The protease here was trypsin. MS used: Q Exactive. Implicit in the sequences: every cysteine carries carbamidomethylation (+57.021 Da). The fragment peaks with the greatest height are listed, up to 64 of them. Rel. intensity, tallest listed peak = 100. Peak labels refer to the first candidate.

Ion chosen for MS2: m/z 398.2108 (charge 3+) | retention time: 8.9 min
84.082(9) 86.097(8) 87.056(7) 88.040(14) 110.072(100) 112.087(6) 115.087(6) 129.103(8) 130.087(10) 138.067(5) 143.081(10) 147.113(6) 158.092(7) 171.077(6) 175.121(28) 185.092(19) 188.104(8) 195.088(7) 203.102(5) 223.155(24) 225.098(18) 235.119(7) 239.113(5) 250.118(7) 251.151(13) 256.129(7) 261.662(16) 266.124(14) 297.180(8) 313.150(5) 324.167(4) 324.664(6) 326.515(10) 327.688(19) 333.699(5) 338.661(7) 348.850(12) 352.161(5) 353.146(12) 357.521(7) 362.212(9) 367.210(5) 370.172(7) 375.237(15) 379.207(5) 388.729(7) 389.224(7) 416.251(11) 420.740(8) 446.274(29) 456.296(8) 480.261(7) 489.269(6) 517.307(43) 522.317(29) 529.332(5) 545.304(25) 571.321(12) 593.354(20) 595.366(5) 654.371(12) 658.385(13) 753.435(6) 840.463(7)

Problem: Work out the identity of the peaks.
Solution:
86.097,immonium L/I
87.056,a1
110.072,immonium H
112.087,immonium R-NH3
115.087,internal AA-CO
143.081,internal AA
158.092,y1-NH3
175.121,y1
188.104,a2
225.098,internal HS
239.113,internal TH
324.167,internal HSV
326.515,y9^3
327.688,y6^2
338.661,b6^2
375.237,y3
420.740,y8^2
446.274,y4
480.261,y9-H2O^2
489.269,y9^2
517.307,y5
654.371,y6
753.435,y7
840.463,y8

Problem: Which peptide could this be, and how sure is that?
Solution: NTHSVHAASLR
Estimated confidence: firm, 99%
Further peaks fit a co-eluting peptide: AGHIPTAK (2+), giving y1 147.113, b3 266.124, b4 379.207, y4 416.251, y5 529.332